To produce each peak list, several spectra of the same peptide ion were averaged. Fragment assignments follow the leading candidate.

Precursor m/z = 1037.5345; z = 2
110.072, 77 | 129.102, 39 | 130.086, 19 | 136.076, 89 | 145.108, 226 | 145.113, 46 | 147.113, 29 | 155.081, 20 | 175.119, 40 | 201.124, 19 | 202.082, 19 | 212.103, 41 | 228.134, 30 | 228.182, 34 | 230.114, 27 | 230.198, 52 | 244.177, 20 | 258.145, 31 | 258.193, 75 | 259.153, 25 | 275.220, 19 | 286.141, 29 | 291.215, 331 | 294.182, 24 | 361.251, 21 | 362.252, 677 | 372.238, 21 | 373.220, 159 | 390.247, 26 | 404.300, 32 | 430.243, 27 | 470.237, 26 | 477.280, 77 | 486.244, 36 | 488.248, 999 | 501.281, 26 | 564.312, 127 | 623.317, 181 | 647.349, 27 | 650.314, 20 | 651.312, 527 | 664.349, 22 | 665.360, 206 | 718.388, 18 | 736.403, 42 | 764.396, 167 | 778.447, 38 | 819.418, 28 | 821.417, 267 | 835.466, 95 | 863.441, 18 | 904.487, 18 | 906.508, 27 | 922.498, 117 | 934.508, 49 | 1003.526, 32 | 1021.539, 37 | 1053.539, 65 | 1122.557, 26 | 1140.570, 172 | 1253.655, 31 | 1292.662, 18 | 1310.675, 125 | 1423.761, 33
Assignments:
* 136.076 = Imm-Y
* 145.108 = tag ion
* 201.124 = int(IS)
* 230.198 = a1
* 258.145 = int(GIS)
* 258.193 = b1
* 291.215 = y1
* 362.252 = y2
* 373.220 = b2
* 470.237 = b3-H2O
* 477.280 = y3
* 488.248 = b3
* 564.312 = y4
* 623.317 = a4
* 647.349 = y5-H2O
* 651.312 = b4
* 665.360 = y5
* 736.403 = a5
* 764.396 = b5
* 778.447 = y6
* 821.417 = b6
* 835.466 = y7
* 904.487 = y8-H2O
* 906.508 = a7
* 922.498 = y8
* 934.508 = b7
* 1003.526 = b8-H2O
* 1021.539 = b8
* 1053.539 = y9
* 1122.557 = y10-H2O
* 1140.570 = y10
* 1253.655 = y11
* 1292.662 = y12-H2O
* 1310.675 = y12
* 1423.761 = y13
Call: (itraq4)-IDDYIGISMSGITSDAK(itraq4) 99%
PTMs: an iTRAQ 4-plex tag on the N-terminus and an iTRAQ 4-plex tag on K17
Calculated mass: 2073.0544 Da
Matched intensity: 86%
Bonds covered: 16 of 16
Order not shown by the fragments: none

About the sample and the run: The sample was prepared from Plasmodium falciparum. MS/MS fragmentation: HCD.